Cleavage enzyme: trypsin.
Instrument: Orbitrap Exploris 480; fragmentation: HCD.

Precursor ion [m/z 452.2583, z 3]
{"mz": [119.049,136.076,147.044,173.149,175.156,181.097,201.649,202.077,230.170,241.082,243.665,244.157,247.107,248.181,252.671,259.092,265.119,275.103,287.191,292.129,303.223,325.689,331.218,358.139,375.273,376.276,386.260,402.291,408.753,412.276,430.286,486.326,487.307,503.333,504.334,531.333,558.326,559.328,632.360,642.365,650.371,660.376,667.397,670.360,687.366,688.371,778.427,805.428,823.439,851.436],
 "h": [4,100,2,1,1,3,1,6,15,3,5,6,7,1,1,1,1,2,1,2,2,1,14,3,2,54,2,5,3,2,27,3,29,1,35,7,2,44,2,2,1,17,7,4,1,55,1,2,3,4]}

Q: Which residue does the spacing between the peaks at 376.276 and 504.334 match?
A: Gap: 128.058 | Match: glutamine (Q) | Residue mass: 128.059

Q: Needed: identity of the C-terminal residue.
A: K, lysine.

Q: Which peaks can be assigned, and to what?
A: 376.276 is y1 +K(tmt), 504.334 is y2 +Q, 252.671 is y2^2, 667.397 is y3 +Y, 331.218 is b1 +(tmt)-T, 430.286 is b2 +V, 559.328 is b3 +E, 688.371 is b4 +E, 851.436 is b5 +Y, 486.326 is y2-H2O, 487.307 is y2-NH3, 244.157 is y2-NH3^2, 650.371 is y3-NH3, 325.689 is y3-NH3^2, 778.427 is y4-H2O, 412.276 is b2-H2O, 670.360 is b4-H2O, 303.223 is a1, 402.291 is a2, 531.333 is a3, 660.376 is a4, 823.439 is a5, 241.082 is internal EE-H2O, 259.092 is internal EE, 292.129 is internal YQ, 136.076 is Imm-Y, 230.170 is cleaved tag

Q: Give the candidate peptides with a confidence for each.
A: (tmt)-TVEEYQK(tmt) 99%

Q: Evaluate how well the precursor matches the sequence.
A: Error -1.1 ppm vs. calculated m/z 452.2588.